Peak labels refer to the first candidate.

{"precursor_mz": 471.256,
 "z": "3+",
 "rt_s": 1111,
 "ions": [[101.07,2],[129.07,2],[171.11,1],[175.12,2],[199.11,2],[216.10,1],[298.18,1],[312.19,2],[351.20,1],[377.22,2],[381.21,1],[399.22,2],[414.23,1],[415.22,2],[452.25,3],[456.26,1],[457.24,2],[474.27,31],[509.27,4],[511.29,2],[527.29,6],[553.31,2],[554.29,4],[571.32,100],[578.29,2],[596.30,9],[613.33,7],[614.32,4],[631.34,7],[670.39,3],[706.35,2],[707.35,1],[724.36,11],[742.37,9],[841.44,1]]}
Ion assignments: 175.12 is y1 +R, 377.22 is y3 +TT, 474.27 is y4 +P, 571.32 is y5 +P, 670.39 is y6 +V, 199.11 is b2 +TP, 312.19 is b3 +L, 399.22 is b4 +S, 527.29 is b6 +AG, 742.37 is b8 +SQ, 841.44 is b9 +V, 456.26 is y4-H2O, 457.24 is y4-NH3, 553.31 is y5-H2O, 554.29 is y5-NH3, 381.21 is b4-H2O, 452.25 is b5-H2O, 509.27 is b6-H2O, 596.30 is b7-H2O, 724.36 is b8-H2O, 171.11 is a2, 129.07 is internal AG, 216.10 is internal SQ, 298.18 is internal PLS, 101.07 is immonium Q
Putative peptide: TPLSAGSQVPPTTR (confidence 0.99)
Elemental formula: C60H102N18O21
Theoretical neutral mass: 1410.7467 Da
Protein: Carbohydrate binding domain cbm49 protein (ACA1_245650, L8GK98)
Location: 265-278
Order not shown by the fragments: T1-P2, A5-G6, S7-Q8

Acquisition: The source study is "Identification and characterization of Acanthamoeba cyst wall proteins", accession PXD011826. The sample originates from Acanthamoeba castellanii str. Neff. Sample details: strain: Neff; material: purified mature cyst walls. The peptides come from proteins digested with trypsin.